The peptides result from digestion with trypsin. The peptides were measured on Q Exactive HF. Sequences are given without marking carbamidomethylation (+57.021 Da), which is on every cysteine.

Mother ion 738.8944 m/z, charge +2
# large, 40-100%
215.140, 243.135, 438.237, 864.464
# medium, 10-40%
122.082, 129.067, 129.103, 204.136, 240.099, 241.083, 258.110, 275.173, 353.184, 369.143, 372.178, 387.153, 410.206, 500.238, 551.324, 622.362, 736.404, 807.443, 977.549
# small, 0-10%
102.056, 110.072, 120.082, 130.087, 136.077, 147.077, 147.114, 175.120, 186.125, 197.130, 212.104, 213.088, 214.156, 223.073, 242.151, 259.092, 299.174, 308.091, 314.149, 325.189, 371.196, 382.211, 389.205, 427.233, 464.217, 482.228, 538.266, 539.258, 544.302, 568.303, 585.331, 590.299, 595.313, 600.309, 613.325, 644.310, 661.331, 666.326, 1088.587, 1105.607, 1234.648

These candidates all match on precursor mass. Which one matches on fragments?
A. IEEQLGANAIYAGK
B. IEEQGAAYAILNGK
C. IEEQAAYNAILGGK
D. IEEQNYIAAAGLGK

IEEQLGANAIYAGK, listed as A. How many b and y ions match? 16 for A, 8 for B, 8 for C and 8 for D.

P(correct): 0.99
Peak identities: 102.056 immonium E, 129.067 int(GA), 129.103 y(1)-18, 130.087 y(1)-17, 136.077 immonium Y, 147.114 y(1), 186.125 y(2)-18, 204.136 y(2), 214.156 int(QL-28), 215.140 a(2), 240.099 int(EQ-18), 241.083 int(EE-18), 242.151 int(QL), 243.135 b(2), 258.110 int(EQ), 259.092 int(EE), 275.173 y(3), 299.174 int(QLG), 314.149 int(GANA), 353.184 int(EQL-18), 369.143 int(EEQ-18), 371.196 int(EQL), 372.178 b(3), 387.153 int(EEQ), 438.237 y(4), 482.228 b(4)-18, 500.238 b(4), 551.324 y(5), 585.331 a(5), 595.313 b(5)-18, 613.325 b(5), 622.362 y(6), 736.404 y(7), 807.443 y(8), 864.464 y(9), 977.549 y(10), 1088.587 y(11)-17, 1105.607 y(11), 1234.648 y(12)